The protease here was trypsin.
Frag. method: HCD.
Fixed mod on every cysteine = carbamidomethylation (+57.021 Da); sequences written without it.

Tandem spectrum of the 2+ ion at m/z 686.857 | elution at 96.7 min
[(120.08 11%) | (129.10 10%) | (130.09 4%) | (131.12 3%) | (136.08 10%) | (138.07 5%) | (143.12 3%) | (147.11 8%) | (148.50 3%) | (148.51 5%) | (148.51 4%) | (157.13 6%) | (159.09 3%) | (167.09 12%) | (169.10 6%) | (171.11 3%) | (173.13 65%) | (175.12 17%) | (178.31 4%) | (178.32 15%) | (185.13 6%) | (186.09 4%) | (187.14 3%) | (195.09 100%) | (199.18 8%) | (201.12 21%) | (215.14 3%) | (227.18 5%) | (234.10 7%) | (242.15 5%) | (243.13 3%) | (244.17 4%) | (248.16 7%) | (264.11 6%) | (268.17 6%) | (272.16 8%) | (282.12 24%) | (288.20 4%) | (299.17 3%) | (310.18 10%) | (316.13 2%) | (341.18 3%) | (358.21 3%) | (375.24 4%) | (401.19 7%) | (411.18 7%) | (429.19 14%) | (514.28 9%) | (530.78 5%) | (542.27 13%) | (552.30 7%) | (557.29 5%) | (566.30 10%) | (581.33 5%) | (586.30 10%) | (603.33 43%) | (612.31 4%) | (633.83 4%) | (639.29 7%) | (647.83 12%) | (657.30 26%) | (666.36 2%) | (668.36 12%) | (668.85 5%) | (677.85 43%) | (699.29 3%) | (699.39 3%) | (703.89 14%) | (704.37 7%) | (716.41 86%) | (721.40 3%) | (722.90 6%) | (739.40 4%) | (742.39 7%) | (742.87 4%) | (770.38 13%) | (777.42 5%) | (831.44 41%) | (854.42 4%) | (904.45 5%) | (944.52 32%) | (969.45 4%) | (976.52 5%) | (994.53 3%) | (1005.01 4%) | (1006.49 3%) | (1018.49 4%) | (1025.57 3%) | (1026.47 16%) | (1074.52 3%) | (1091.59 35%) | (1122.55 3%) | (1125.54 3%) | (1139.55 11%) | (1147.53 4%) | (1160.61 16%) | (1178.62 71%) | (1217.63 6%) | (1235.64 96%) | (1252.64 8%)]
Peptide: HGSFLDLPMSIR, almost certain, 99%
Mods: none
Chemical formula: C61H97N17O17S
Monoisotopic mass: 1371.6969 Da
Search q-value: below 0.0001
Precursor neutral mass: 1371.699 Da
Residues whose order the peaks leave open: P8-M9
Ions assigned: 120.08 = F immonium, 167.09 = a2, 175.12 = y1, 195.09 = b2, 264.11 = b3-H2O, 282.12 = b3, 288.20 = y2, 316.13 = int(PMS), 358.21 = y3-NH3, 375.24 = y3, 401.19 = a4, 411.18 = b4-H2O, 429.19 = b4, 514.28 = a5, 542.27 = b5, 586.30 = y5-NH3, 603.33 = y5, 639.29 = b6-H2O, 657.30 = b6, 677.85 = precursor-H2O++, 699.39 = y6-NH3, 716.41 = y6, 742.39 = a7, 770.38 = b7, 831.44 = y7, 944.52 = y8, 1091.59 = y9, 1160.61 = y10-H2O, 1178.62 = y10, 1217.63 = y11-H2O, 1235.64 = y11
Probably co-isolated: SLALLTHGQVSSHYLIGDDASGTIYK/4 at m/z 687.36, with 147.11 = y1, 201.12 = b2, 272.16 = b3, 310.18 = y2, 581.33 = y5, 668.36 = y6, 739.40 = y7, 854.42 = y8, 969.45 = y9, 1026.47 = y10, 1139.55 = y11, 1252.64 = y12